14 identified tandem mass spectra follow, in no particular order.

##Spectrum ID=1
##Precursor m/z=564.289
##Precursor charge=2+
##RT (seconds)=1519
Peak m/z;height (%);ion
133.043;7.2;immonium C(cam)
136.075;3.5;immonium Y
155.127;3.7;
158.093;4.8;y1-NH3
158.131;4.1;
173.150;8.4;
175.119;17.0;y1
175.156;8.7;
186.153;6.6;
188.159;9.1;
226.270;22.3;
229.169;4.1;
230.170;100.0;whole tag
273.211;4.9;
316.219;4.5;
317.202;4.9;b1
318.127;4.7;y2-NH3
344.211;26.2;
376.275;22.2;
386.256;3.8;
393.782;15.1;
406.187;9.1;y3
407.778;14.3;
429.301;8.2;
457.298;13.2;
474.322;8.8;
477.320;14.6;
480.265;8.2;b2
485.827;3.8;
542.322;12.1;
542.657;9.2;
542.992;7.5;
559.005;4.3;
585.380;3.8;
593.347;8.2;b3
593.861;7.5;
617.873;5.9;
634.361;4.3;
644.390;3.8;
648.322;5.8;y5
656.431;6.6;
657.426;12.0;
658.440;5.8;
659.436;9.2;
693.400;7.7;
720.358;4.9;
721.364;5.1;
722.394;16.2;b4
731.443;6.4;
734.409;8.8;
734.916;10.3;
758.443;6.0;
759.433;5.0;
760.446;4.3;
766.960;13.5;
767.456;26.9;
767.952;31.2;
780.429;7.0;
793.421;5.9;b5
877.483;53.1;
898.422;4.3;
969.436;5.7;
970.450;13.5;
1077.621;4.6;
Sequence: [+229.1629]-SYLEAC[+57.0215]R - highly likely
Matched intensity: 27%
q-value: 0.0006
Residues whose order the peaks leave open: none

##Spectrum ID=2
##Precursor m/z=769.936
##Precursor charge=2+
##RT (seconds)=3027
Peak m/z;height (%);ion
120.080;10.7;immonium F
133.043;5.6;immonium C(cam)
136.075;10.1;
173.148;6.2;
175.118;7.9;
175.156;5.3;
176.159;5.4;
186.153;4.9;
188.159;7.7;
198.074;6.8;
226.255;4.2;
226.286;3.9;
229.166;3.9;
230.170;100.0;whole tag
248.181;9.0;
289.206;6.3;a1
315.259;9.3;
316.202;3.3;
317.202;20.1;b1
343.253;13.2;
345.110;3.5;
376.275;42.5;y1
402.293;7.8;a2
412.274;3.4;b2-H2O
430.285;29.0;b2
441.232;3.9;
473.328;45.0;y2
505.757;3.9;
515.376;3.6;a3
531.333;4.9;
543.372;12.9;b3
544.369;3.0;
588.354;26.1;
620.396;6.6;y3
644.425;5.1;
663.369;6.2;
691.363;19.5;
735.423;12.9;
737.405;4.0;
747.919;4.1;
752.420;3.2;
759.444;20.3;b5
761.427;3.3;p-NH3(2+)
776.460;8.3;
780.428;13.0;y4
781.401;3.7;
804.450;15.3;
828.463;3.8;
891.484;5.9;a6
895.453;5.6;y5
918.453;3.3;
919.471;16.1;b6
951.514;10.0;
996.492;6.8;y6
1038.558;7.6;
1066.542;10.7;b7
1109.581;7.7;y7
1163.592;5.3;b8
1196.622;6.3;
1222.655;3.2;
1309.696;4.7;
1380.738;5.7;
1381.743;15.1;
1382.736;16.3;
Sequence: [+229.1629]-SLLTDC[+57.0215]FPK[+229.1629] - almost certain
Matched intensity: 56%
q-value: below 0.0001
Residues whose order the peaks leave open: none

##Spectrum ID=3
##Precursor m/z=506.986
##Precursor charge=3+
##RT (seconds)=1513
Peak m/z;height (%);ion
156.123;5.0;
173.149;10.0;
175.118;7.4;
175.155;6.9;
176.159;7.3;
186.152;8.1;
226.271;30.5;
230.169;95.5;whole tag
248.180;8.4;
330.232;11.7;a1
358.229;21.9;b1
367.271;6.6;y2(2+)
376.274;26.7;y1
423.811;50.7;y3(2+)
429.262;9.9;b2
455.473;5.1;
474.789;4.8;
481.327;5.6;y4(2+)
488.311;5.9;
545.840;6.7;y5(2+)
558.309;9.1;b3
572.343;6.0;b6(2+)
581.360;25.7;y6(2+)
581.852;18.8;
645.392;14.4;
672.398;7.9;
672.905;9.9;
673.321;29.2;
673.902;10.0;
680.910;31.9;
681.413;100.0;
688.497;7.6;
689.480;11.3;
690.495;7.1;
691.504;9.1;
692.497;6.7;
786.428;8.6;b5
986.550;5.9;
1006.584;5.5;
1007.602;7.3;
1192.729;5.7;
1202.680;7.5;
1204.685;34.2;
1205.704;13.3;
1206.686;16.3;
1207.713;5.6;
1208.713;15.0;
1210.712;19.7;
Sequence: [+229.1629]-QAEDIK[+229.1629]K[+229.1629] - almost certain
Matched intensity: 36%
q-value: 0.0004
Residues whose order the peaks leave open: none

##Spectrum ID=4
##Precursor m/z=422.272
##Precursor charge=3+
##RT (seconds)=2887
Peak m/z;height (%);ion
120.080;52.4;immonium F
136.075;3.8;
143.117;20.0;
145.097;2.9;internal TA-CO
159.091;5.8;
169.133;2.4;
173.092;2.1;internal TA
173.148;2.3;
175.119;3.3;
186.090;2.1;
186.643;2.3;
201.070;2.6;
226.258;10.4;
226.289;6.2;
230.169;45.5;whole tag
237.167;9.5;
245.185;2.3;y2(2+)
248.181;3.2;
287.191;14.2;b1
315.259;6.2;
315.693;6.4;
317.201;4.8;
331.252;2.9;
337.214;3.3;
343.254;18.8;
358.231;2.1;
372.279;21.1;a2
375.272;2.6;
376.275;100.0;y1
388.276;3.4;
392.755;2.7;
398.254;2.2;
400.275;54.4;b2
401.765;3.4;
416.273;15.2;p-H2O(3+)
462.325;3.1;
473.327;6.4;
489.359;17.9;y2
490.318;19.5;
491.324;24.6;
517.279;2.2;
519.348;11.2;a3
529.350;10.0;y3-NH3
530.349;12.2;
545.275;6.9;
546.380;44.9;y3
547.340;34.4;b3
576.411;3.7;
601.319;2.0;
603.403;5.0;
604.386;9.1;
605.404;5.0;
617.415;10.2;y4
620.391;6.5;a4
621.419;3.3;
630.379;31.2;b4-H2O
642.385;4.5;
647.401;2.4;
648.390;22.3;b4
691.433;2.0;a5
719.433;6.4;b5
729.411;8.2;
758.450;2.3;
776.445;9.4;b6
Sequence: [+229.1629]-GIFTAGLK[+229.1629] - almost certain
Matched intensity: 67%
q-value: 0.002
Residues whose order the peaks leave open: none

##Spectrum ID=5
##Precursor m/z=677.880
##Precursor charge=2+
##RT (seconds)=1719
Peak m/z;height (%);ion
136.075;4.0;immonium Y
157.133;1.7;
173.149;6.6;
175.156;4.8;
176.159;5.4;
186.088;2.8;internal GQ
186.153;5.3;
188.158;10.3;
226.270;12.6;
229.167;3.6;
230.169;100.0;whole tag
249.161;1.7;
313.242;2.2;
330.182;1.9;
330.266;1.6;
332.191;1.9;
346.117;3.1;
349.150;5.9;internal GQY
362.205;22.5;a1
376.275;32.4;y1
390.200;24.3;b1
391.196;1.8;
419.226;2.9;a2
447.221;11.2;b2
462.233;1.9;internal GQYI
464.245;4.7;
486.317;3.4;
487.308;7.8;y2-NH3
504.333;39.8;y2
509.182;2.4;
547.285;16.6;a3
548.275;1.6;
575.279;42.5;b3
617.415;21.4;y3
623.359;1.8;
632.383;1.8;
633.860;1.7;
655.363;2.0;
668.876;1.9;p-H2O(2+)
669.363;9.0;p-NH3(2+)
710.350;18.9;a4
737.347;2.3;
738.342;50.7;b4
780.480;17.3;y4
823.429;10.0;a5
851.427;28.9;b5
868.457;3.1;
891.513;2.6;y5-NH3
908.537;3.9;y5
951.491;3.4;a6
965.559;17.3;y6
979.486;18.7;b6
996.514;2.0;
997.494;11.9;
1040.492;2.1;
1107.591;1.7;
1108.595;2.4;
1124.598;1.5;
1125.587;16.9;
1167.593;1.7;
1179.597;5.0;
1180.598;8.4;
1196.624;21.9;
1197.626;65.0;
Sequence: [+229.1629]-C[+57.0215]GQYIQK[+229.1629] - almost certain
Matched intensity: 69%
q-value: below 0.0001
Residues whose order the peaks leave open: none

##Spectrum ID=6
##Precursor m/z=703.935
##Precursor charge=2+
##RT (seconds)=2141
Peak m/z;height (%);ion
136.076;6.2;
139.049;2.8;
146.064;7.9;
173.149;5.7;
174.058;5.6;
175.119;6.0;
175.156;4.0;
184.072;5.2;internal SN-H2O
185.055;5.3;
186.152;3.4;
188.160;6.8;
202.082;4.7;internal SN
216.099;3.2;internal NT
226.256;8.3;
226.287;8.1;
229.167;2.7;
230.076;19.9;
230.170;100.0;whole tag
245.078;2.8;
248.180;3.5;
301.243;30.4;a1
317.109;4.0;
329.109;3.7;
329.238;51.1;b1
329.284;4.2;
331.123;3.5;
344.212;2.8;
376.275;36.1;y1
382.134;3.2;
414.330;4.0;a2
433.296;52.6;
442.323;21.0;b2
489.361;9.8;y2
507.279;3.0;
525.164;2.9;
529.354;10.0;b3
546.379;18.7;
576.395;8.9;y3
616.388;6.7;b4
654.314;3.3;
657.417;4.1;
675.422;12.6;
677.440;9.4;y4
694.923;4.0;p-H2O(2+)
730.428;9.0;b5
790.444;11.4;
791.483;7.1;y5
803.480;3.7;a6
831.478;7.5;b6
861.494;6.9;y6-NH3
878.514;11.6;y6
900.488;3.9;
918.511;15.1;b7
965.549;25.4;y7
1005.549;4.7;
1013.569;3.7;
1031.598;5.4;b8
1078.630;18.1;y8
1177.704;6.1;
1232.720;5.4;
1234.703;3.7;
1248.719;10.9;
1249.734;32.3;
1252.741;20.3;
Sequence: [+229.1629]-VISSNTSLK[+229.1629] - almost certain
Matched intensity: 56%
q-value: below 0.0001
Residues whose order the peaks leave open: none

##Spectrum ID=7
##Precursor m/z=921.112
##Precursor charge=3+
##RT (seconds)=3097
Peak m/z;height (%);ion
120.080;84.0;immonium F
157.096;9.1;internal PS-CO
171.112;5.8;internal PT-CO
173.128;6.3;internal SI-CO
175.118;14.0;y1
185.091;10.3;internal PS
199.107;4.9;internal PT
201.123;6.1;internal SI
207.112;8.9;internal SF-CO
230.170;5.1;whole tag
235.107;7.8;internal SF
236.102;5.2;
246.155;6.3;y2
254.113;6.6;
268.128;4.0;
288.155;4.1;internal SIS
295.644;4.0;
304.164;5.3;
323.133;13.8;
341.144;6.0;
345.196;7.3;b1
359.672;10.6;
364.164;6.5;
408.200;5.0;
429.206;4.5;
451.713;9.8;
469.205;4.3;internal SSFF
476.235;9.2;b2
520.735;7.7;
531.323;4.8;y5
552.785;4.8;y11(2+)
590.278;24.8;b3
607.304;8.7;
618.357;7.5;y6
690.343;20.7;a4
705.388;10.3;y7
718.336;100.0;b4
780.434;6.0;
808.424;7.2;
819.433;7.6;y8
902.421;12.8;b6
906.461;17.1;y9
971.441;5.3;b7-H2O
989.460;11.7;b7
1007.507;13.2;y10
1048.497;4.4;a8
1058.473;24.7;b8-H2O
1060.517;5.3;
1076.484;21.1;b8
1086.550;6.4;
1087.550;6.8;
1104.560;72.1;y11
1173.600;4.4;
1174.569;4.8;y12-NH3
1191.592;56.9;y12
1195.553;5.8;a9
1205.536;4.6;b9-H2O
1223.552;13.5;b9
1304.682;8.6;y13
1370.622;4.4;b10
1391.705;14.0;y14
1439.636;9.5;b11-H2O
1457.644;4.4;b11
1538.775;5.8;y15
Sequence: [+229.1629]-DMNQPSSSFFSISPTSNSSATIAR - almost certain
Matched intensity: 84%
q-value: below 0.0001
Residues whose order the peaks leave open: P5-S6, A20-I22

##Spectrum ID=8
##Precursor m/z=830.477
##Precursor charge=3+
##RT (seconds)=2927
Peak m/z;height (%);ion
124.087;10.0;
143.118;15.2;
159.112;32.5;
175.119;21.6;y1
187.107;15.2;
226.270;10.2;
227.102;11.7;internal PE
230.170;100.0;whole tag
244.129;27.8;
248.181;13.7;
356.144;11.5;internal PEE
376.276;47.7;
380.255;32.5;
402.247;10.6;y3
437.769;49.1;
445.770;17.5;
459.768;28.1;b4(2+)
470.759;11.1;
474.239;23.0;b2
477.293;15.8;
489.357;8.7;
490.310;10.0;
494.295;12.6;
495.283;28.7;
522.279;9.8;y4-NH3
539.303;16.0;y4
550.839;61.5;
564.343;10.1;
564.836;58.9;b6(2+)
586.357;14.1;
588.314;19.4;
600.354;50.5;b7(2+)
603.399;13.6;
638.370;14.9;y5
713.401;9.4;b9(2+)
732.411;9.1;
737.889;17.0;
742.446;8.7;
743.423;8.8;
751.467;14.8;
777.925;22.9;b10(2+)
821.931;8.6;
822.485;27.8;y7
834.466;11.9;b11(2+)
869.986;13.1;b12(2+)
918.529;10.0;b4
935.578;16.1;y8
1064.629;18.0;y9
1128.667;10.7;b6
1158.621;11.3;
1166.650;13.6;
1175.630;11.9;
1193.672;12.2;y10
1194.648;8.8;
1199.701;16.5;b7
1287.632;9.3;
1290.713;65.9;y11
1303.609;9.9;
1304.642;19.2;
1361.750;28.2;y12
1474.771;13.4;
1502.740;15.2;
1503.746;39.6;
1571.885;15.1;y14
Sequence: [+229.1629]-EDK[+229.1629]SPIAPEELALVHNLR - almost certain
Matched intensity: 48%
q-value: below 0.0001
Residues whose order the peaks leave open: E1-D2, K3-S4, P5-I6, N16-L17

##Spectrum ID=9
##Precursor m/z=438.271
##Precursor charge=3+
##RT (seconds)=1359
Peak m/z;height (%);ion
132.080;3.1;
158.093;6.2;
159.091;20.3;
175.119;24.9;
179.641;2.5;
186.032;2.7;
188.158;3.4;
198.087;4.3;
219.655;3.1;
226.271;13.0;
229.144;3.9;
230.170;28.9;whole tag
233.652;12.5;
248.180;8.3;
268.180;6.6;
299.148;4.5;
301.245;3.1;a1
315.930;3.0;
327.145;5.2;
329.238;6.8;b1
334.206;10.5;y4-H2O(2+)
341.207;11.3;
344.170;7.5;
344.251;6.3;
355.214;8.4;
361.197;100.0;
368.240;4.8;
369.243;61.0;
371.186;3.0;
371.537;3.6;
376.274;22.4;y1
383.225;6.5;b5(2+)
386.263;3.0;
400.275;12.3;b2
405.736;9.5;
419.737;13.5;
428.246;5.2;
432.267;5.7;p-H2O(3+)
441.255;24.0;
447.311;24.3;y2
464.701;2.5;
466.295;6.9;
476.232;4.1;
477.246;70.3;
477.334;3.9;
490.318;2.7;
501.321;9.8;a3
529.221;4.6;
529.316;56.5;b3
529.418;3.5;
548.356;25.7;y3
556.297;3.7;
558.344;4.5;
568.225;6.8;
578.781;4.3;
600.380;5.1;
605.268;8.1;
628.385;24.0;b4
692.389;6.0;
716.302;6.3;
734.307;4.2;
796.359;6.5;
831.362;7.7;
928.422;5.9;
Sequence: [+229.1629]-VAEVHTAK[+229.1629] - almost certain
Matched intensity: 30%
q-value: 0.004
Residues whose order the peaks leave open: none

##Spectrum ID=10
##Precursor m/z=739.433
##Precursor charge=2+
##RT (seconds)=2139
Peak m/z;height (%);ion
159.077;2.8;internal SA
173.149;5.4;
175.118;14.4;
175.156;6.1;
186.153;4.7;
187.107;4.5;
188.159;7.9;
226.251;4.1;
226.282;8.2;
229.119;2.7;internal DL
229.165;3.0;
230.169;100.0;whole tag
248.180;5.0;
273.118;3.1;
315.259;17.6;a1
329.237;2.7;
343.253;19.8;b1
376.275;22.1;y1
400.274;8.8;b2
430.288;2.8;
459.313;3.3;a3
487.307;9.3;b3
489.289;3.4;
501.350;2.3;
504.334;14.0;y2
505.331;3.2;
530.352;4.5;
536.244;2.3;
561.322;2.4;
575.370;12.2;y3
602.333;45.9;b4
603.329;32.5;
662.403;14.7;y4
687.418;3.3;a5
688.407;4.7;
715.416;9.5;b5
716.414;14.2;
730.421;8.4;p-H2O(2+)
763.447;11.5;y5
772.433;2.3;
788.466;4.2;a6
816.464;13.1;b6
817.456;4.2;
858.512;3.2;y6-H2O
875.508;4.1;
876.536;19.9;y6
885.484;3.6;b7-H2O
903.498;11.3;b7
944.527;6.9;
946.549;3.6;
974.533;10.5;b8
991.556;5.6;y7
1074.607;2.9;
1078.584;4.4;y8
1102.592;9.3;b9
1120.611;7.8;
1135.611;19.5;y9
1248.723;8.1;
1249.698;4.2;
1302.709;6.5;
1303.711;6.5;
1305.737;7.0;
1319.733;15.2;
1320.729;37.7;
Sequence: [+229.1629]-LGSDLTSAQK[+229.1629] - almost certain
Matched intensity: 61%
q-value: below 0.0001
Residues whose order the peaks leave open: none

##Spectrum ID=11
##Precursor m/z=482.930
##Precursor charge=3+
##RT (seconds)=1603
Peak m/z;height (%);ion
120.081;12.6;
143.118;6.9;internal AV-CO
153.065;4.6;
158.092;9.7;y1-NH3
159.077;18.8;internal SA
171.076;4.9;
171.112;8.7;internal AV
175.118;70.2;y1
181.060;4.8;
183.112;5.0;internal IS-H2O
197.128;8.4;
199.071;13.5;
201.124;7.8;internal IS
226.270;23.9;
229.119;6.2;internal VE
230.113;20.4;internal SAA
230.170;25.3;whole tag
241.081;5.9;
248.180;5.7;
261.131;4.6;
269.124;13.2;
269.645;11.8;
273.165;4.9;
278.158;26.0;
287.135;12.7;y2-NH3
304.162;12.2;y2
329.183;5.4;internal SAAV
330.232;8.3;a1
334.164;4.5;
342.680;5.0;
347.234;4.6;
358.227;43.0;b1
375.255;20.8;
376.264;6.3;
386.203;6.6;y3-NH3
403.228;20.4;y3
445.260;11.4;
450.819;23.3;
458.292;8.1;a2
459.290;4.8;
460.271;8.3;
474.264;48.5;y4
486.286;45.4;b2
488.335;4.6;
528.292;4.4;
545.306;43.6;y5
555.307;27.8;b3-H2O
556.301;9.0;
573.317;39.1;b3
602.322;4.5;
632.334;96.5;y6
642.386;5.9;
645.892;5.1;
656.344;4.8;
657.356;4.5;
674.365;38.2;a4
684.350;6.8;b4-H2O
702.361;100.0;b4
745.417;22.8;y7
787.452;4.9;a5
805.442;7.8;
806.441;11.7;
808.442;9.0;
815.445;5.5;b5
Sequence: [+229.1629]-QQSEISAAVER - almost certain
Matched intensity: 72%
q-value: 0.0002
Residues whose order the peaks leave open: none

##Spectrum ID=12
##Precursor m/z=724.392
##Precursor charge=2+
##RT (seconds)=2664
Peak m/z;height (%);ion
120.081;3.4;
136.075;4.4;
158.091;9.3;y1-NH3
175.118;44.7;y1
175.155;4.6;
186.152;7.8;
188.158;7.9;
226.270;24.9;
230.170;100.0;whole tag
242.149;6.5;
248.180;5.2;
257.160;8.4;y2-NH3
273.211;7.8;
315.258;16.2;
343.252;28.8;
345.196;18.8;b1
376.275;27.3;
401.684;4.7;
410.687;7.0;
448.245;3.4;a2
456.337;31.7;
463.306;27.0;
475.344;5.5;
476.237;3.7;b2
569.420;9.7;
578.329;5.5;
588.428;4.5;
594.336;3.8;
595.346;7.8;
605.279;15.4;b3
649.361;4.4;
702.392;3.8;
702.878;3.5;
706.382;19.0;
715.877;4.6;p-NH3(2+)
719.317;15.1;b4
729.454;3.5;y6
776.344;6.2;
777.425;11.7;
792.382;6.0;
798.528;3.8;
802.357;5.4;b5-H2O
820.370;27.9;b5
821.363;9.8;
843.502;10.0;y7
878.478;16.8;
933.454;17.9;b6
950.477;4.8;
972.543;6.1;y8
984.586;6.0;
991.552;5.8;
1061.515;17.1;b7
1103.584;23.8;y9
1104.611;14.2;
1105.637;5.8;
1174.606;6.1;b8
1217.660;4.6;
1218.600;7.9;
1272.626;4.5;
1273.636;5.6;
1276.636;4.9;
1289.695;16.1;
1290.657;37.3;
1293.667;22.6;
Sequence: [+229.1629]-DMENTLQLVR - almost certain
Matched intensity: 42%
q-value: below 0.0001
Residues whose order the peaks leave open: none

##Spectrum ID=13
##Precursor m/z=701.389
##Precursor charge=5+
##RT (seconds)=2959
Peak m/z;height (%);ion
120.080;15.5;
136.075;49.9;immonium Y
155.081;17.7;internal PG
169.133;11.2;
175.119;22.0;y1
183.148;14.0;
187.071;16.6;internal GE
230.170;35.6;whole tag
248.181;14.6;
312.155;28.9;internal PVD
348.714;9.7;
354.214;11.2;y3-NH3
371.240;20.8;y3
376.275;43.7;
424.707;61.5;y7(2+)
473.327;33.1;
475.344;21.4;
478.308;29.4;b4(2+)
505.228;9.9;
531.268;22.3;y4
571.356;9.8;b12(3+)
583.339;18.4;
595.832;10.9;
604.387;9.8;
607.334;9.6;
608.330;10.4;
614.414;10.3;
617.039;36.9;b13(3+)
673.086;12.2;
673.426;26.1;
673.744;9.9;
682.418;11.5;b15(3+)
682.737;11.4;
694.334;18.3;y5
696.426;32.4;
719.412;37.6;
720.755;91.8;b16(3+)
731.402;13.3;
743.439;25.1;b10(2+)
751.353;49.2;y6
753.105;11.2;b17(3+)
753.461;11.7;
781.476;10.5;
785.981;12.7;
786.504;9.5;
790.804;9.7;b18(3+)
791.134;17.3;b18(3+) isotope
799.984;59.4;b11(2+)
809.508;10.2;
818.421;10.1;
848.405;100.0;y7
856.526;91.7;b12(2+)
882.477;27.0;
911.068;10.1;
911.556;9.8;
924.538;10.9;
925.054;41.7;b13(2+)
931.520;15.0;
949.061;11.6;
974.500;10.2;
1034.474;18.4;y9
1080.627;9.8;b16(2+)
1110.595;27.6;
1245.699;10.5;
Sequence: [+229.1629]-RK[+229.1629]PDGTTTLGLLHPVDPIVGEPGYC[+57.0215]PVR - almost certain
Matched intensity: 61%
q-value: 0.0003
Residues whose order the peaks leave open: R1-D4, G5-G10, P14-V15, G20-E21, P26-V27

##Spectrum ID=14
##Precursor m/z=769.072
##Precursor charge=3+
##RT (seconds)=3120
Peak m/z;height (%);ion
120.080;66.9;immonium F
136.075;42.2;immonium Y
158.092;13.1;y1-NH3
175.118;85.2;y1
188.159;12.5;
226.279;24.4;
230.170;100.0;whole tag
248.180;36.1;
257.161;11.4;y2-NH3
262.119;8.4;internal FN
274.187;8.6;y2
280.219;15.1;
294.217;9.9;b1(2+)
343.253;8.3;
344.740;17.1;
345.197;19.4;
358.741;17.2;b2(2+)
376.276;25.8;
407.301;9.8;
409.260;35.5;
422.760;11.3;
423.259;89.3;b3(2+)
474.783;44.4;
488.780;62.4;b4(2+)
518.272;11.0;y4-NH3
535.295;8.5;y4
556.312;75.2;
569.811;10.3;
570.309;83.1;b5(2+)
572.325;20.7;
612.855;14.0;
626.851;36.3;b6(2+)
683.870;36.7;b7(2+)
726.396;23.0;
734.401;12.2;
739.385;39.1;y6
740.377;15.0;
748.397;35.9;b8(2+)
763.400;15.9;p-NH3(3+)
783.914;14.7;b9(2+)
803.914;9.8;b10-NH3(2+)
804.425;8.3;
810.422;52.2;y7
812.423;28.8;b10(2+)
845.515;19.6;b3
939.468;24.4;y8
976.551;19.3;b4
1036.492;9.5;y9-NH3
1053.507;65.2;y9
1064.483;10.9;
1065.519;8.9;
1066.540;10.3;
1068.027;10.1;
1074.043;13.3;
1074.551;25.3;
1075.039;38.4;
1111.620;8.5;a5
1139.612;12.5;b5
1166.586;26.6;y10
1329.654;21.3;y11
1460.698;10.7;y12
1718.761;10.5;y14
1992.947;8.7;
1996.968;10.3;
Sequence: [+229.1629]-K[+229.1629]EEMYLNEAGFNFVR - almost certain
Matched intensity: 66%
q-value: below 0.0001
Residues whose order the peaks leave open: N12-F13

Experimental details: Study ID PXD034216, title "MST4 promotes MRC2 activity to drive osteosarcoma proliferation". Taxonomy: Homo sapiens. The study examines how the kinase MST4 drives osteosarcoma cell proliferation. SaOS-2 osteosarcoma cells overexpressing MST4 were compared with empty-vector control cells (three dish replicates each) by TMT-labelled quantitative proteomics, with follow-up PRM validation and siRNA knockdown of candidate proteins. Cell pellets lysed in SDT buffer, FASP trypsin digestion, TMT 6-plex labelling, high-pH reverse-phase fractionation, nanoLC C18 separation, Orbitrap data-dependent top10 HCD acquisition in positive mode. The sample: strain: SaOS-2; material: osteosarcoma cells; tmt mix: MST4 overexpression and empty vector control, three replicates each. Cleaved with trypsin. Tandem mass spectra were obtained on Orbitrap Fusion by means of HCD fragmentation.